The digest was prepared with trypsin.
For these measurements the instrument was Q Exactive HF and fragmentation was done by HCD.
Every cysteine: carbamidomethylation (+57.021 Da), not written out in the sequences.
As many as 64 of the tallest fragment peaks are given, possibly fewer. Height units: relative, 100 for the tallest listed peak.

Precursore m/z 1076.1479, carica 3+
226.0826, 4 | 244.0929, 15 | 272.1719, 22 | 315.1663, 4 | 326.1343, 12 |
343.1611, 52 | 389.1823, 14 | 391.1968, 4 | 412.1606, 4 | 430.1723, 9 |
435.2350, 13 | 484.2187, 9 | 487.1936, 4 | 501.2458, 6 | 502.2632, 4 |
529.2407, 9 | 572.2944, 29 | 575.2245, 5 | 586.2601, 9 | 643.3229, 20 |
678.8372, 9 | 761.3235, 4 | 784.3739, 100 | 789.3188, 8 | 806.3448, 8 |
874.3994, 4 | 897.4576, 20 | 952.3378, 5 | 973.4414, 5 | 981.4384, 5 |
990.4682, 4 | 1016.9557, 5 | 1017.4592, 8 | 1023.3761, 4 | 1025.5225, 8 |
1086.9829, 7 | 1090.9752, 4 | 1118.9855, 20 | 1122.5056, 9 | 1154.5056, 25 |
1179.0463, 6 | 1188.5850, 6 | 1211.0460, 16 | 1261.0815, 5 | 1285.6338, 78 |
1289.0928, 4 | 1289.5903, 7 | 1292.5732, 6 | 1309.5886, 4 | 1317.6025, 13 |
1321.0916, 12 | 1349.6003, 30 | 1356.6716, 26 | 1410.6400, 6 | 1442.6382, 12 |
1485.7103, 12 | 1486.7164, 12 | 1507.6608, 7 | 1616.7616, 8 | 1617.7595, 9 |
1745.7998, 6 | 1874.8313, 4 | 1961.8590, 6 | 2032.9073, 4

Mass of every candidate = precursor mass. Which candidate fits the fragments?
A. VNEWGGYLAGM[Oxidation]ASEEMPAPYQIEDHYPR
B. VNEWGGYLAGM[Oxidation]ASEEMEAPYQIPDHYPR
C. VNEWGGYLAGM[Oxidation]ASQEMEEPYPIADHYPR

Selected: B, VNEWGGYLAGM[Oxidation]ASEEMEAPYQIPDHYPR.

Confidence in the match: near certain
Fragment annotation:
- int NE-H2O, 226.0826
- int NE, 244.0929
- y2, 272.1719
- a3, 315.1663
- b3-NH3, 326.1343
- b3, 343.1611
- int PYQ, 389.1823
- int GGYL, 391.1968
- int NEW-H2O, 412.1606
- int NEW, 430.1723
- y3, 435.2350
- int NEWG, 487.1936
- a4, 501.2458
- int PYQI, 502.2632
- b4, 529.2407
- y4, 572.2944
- b5, 586.2601
- y10 2+, 643.3229
- y11 2+, 678.8372
- y6, 784.3739
- b7-NH3, 789.3188
- b7, 806.3448
- y7, 897.4576
- b9-NH3, 973.4414
- y16 2+, 981.4384
- b9, 990.4682
- y17 2+, 1016.9557
- y17 2+ isotope, 1017.4592
- y8, 1025.5225
- y19-CH4SO 2+, 1086.9829
- y19 2+, 1118.9855
- y20-CH4SO 2+, 1122.5056
- y20 2+, 1154.5056
- y21-CH4SO 2+, 1179.0463
- y9, 1188.5850
- y21 2+, 1211.0460
- y10, 1285.6338
- y23-CH4SO 2+, 1289.0928
- y23-CH4SO 2+ isotope, 1289.5903
- y22 2+, 1292.5732
- y24-CH4SO 2+, 1317.6025
- y23 2+, 1321.0916
- y24 2+, 1349.6003
- y11, 1356.6716
- y25-CH4SO 2+, 1410.6400
- y25 2+, 1442.6382
- y12, 1485.7103
- y12 isotope, 1486.7164
- y13, 1616.7616
- y13 isotope, 1617.7595
- y14, 1745.7998
- y15, 1874.8313
- y16, 1961.8590
- y17, 2032.9073